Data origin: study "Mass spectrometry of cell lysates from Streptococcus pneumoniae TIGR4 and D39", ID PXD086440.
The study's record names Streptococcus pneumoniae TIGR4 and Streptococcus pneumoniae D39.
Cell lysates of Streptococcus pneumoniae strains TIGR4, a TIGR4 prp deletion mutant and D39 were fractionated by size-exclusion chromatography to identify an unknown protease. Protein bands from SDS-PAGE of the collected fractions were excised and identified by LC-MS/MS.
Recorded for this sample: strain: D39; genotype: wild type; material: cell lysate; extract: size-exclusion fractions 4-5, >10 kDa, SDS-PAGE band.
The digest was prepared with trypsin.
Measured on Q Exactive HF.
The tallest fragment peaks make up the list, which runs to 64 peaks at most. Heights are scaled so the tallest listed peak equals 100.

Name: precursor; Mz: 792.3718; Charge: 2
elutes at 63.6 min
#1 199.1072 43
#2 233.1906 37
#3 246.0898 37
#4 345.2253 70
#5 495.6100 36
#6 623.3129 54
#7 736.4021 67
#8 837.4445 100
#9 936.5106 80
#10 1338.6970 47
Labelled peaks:
345.2253 → y(3)
623.3129 → y(5)
736.4021 → y(6)
837.4445 → y(7)
936.5106 → y(8)
246.0898 → b(2)
Peptide candidates:
  MNADDTVTIYDVAR 90%
Theoretical neutral mass: 1582.7297 Da
Mass error: -0.4 ppm
Bond coverage: 6 of 13
From protein: Catabolite control protein A (ccpA, A0A0H2ZQ65)
Position in protein: 1-14
Order not fixed by the main ion series: M1-N2, A3-T6, Y10-D11, V12-R14